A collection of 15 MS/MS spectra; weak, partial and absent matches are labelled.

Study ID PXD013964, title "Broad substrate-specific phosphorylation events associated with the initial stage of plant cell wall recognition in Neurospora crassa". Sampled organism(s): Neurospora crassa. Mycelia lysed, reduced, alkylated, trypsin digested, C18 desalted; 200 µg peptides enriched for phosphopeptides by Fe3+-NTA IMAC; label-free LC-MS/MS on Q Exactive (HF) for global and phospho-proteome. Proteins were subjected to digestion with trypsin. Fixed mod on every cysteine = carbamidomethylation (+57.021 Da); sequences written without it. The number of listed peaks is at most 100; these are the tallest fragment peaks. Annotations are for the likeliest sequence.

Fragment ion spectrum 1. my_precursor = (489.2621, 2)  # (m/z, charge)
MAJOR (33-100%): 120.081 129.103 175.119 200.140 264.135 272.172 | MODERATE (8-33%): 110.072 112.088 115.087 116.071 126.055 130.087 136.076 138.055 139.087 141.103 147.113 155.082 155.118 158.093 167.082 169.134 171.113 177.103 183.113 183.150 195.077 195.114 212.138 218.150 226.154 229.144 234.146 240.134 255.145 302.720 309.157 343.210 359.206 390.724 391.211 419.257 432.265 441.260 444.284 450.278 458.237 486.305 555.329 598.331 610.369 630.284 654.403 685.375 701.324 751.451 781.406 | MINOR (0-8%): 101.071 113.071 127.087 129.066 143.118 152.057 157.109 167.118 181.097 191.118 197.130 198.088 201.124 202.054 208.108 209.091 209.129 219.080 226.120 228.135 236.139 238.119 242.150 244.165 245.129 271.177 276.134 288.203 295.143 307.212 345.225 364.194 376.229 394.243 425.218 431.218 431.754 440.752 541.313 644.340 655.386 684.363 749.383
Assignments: 175.119 y1, 288.203 y2, 486.305 y4, 425.218 y7++, 226.154 b2, 295.143 b5++, 157.109 y1-H2O, 158.093 y1-NH3, 271.177 y2-NH3, 555.329 y5-H3PO4, 654.403 y6-H3PO4, 751.451 y7-H3PO4, 376.229 y7-H3PO4++, 209.129 b2-NH3, 307.212 b3-H2O, 394.243 b4-H3PO4, 112.088 Imm-R-NH3
Suggested sequence: KPVS[+79.9663]PTIR
Est. probability: 0.90
Molecular formula: C40H73N12O14P

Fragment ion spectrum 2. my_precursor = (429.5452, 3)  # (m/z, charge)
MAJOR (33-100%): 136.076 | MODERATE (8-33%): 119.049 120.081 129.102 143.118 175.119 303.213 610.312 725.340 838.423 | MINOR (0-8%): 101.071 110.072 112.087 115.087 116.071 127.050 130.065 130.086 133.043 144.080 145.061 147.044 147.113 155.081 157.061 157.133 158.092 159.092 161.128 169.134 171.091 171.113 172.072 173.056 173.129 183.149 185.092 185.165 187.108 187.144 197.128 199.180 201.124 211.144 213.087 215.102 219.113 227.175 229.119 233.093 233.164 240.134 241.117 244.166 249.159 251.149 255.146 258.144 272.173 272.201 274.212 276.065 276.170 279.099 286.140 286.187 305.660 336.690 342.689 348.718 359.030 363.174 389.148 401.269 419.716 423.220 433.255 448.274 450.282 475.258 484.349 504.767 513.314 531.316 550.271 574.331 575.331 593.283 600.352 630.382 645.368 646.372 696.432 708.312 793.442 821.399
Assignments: none made
Suggested sequence: unassigned

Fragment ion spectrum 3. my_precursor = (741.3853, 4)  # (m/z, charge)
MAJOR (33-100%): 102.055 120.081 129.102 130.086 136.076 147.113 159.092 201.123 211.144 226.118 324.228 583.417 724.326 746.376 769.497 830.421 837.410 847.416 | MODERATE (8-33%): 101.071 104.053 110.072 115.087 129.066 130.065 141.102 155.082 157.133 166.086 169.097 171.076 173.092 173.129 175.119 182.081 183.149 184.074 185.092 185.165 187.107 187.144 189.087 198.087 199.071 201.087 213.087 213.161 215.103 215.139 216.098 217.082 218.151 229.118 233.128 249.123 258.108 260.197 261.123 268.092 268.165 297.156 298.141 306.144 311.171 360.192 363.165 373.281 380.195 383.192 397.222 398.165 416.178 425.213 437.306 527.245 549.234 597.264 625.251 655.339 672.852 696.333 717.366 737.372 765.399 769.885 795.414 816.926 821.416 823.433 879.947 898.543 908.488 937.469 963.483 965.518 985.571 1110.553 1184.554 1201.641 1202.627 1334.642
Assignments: none made
Suggested sequence: unidentified

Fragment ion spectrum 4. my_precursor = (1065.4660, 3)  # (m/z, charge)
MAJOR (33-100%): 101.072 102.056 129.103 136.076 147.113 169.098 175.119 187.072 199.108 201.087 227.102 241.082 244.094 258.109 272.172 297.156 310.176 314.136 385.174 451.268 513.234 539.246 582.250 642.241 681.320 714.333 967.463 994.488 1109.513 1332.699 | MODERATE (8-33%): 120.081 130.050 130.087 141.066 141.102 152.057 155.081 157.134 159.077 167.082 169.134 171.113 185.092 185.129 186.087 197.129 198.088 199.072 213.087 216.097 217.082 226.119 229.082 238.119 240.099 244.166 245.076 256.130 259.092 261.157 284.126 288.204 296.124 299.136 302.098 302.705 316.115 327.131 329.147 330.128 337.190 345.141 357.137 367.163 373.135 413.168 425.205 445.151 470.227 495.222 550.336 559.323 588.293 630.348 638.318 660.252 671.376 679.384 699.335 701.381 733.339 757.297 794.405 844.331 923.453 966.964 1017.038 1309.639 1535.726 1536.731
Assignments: none made
Suggested sequence: unassigned

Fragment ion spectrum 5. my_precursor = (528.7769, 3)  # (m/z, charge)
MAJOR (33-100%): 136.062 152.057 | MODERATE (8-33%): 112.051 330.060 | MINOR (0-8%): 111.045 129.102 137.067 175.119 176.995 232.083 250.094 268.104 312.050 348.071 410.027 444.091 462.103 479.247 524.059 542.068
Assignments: none made
Suggested sequence: no peptide assigned

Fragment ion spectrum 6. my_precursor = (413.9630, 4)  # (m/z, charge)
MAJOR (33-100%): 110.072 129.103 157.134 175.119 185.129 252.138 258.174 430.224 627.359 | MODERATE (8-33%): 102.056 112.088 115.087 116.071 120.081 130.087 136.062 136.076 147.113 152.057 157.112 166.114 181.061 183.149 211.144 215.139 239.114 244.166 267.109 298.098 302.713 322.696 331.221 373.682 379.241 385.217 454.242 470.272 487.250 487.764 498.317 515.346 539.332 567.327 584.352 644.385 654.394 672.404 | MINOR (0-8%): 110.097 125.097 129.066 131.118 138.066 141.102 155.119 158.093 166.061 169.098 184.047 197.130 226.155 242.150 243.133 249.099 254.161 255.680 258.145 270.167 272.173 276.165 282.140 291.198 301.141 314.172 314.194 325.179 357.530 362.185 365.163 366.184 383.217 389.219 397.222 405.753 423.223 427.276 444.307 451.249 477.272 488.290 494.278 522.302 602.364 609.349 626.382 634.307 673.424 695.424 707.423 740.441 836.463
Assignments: none made
Suggested sequence: no reliable match

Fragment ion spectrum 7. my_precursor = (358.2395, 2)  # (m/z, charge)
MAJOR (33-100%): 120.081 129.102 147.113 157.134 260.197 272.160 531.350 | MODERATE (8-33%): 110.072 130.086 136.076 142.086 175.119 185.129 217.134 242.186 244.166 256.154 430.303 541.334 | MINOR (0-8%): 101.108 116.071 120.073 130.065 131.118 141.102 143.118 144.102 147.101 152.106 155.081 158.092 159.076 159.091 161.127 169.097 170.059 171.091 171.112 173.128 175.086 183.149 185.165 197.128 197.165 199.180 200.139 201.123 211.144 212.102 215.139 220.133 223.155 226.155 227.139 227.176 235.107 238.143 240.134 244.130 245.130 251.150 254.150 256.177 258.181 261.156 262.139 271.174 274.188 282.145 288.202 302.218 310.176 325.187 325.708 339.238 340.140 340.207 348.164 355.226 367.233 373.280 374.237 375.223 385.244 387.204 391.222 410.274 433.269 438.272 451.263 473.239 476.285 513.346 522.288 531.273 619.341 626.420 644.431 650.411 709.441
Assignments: 147.113 y1, 260.197 y2, 373.280 y3, 430.303 y4, 531.350 y5, 644.431 y6, 185.129 b2, 129.102 y1-H2O, 130.086 y1-NH3, 242.186 y2-H2O, 626.420 y6-H2O, 325.187 b4-H2O, 438.272 b5-H2O, 157.134 a2, 258.181 a3, 254.150 int. LTG-H2O, 272.160 int. LTG, 385.244 int. LTGI, 101.108 Imm-K
Suggested sequence: ALTGILK
Est. probability: 0.70
Alternative assignments: ALGTLIK (prob. 0.25)
Another sequence also explains some of the peaks.

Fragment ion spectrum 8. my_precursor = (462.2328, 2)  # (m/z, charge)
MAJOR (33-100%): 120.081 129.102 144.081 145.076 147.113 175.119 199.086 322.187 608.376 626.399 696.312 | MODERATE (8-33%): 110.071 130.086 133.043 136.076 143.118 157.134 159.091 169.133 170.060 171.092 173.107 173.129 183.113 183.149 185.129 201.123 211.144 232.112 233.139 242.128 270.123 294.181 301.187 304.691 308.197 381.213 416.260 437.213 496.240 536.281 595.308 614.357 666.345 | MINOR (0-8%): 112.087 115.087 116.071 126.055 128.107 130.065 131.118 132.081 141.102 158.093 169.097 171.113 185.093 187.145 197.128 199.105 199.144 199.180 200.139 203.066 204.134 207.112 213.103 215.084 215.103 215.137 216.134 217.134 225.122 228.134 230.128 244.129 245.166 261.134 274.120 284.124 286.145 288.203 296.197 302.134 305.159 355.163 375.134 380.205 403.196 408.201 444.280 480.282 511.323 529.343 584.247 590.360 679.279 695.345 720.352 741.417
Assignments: none made
Suggested sequence: no confident match

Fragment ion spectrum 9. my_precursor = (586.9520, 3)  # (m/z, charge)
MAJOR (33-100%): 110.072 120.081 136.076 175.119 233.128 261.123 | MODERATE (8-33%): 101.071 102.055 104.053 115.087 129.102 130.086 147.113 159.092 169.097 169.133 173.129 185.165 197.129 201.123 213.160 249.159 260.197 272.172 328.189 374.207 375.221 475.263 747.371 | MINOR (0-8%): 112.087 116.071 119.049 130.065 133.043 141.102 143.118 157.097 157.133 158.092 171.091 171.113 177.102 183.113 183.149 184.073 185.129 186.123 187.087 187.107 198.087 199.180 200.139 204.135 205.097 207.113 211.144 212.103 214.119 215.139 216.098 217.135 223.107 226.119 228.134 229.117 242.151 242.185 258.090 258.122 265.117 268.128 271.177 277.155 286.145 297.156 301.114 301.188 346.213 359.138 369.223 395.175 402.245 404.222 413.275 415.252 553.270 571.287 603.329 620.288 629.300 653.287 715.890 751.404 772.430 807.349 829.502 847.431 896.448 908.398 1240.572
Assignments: none made
Suggested sequence: no confident match

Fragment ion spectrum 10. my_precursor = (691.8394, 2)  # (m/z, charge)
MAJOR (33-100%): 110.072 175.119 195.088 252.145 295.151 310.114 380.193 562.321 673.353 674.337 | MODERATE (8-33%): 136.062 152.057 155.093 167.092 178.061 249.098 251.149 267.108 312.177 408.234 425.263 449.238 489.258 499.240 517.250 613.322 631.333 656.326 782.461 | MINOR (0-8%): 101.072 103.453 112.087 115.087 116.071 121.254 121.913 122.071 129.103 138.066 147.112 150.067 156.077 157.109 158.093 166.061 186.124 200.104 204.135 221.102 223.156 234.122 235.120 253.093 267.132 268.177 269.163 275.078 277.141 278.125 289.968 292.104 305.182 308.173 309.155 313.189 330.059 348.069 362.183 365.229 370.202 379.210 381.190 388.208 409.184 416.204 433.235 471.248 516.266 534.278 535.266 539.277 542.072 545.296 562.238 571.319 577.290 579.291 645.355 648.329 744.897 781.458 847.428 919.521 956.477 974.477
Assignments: none made
Suggested sequence: none found

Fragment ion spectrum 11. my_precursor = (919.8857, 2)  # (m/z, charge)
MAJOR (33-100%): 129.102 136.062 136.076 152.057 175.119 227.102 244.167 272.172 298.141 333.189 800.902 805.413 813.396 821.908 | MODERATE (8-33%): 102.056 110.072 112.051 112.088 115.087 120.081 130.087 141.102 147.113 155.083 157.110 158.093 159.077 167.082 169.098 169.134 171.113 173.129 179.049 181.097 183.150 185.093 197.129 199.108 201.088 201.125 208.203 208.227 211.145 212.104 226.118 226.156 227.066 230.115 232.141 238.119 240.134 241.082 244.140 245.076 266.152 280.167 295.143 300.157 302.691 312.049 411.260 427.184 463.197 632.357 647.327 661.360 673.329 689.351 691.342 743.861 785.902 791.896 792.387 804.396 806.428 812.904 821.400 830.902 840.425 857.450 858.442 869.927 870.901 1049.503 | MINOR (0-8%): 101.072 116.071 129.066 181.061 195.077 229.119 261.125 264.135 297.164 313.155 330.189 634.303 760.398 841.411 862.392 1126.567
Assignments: none made
Suggested sequence: unknown

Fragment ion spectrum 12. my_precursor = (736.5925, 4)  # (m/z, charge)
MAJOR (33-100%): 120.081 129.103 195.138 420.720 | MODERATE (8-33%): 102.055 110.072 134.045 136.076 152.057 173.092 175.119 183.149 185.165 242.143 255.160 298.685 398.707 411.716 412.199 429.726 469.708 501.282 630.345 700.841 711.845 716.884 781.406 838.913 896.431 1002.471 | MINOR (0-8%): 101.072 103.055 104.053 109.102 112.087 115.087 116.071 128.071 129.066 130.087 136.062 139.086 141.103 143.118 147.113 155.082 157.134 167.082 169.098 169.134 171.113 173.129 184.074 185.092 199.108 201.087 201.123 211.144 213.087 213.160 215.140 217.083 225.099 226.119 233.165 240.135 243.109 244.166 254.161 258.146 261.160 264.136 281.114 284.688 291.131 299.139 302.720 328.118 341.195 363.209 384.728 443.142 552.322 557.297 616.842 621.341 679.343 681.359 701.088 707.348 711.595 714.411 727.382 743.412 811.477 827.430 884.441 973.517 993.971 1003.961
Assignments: none made
Suggested sequence: unassigned

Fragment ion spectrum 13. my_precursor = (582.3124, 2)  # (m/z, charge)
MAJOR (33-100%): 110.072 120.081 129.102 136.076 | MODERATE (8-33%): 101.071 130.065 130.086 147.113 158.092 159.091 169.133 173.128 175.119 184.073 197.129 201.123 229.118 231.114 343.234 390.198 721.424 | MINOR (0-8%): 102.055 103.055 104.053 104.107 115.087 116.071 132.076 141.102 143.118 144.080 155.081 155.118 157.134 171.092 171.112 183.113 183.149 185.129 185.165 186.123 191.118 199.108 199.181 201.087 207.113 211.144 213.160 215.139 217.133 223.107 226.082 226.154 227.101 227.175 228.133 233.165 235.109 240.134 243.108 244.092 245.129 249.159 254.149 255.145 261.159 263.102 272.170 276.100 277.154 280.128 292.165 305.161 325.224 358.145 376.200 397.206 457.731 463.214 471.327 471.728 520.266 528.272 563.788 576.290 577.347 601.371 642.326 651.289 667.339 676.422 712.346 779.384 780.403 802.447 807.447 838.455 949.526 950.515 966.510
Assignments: 175.119 y1, 577.347 y5, 676.422 y6, 807.447 y7, 244.092 b2, 158.092 y1-NH3, 305.161 y2-NH3, 226.082 b2-H2O, 712.346 b7-NH3, 101.071 a1, 104.053 Imm-M, 120.081 Imm-F
Suggested sequence: QDLMVAALFR
Est. probability: 0.45

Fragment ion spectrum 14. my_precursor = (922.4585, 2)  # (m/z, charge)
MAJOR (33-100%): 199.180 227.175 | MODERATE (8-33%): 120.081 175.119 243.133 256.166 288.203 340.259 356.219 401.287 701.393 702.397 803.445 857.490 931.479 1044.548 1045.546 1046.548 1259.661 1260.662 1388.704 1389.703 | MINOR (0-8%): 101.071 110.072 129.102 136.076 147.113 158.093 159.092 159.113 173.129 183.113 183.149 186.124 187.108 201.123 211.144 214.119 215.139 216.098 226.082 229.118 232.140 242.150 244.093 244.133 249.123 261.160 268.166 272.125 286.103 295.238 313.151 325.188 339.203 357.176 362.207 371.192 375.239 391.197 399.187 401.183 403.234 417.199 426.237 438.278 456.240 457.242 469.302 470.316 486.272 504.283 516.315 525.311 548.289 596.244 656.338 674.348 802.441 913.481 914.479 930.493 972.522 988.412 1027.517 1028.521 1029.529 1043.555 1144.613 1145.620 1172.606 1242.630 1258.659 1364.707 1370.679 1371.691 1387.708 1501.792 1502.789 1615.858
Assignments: 175.119 y1, 548.289 y4, 857.490 y7, 972.522 y8, 1043.555 y9, 1172.606 y10, 187.108 b2, 158.093 y1-NH3, 268.166 b3-H2O, 159.113 a2, 101.071 Imm-Q
Suggested sequence: VSVEEQEADPLVEIMR
Est. probability: 0.90
Molecular formula: C78H130N20O29S; Organism: Neurospora crassa

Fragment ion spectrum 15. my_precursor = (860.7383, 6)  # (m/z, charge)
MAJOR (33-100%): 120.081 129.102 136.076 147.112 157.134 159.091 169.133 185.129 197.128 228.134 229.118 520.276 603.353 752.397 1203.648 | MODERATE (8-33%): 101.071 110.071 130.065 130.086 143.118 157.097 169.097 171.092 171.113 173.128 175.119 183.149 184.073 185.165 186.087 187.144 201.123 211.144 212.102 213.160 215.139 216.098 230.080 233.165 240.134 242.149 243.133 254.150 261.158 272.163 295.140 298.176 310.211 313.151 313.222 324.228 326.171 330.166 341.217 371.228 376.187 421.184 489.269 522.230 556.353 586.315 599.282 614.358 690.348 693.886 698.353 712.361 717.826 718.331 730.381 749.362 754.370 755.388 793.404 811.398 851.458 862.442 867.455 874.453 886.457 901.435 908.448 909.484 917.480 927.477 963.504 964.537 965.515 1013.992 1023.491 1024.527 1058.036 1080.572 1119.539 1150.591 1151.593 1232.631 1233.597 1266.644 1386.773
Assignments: none made
Suggested sequence: no peptide assigned